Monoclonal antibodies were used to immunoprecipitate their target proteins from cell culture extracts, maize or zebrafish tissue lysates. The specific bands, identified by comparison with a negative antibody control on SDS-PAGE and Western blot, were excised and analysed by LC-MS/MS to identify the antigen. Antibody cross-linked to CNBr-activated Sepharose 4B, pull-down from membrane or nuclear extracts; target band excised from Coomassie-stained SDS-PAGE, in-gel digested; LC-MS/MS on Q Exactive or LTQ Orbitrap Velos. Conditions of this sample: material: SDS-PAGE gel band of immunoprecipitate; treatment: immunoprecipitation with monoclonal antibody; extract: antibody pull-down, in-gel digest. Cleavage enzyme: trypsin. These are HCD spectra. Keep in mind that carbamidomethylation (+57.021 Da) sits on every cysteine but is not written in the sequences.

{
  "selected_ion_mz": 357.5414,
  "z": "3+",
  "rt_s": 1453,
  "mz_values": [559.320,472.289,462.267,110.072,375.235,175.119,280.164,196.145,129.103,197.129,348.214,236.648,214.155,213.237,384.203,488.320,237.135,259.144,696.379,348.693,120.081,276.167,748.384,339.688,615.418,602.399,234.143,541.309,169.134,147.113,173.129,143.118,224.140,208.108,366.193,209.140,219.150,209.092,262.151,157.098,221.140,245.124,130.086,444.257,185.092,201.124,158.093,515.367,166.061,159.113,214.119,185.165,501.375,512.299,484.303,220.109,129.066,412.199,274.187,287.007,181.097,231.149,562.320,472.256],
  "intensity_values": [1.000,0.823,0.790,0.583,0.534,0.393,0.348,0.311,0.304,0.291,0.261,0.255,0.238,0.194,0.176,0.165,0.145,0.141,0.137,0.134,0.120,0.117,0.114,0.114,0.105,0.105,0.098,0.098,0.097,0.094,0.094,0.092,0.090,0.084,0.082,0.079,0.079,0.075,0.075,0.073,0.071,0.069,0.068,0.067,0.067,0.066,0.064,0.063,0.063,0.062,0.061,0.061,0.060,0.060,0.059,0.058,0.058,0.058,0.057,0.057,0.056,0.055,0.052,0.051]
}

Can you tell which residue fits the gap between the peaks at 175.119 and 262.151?
Here the gap is 87.032, a match for serine (S) with its residue mass of 87.032.

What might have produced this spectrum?
KFVHPSLSR 99%

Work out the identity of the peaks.
175.119 → y1
262.151 → y2
462.267 → y4
559.320 → y5
280.164 → y5++
276.167 → b2
375.235 → b3
512.299 → b4
696.379 → b6
348.693 → b6++
158.093 → y1-NH3
245.124 → y2-NH3
444.257 → y4-H2O
541.309 → y5-H2O
259.144 → b2-NH3
339.688 → b6-H2O++
484.303 → a4
157.098 → internal PS-CO
173.129 → internal SL-CO
185.092 → internal PS
201.124 → internal SL
209.140 → internal VH-CO
237.135 → internal VH
384.203 → internal FVH
110.072 → immonium H
120.081 → immonium F

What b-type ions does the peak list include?
b2, b3, b4 and b6.

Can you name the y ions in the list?
y1, y2, y4 and y5.

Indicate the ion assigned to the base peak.
m/z 559.320: y5, the last 5 residues (PSLSR), charge 1+.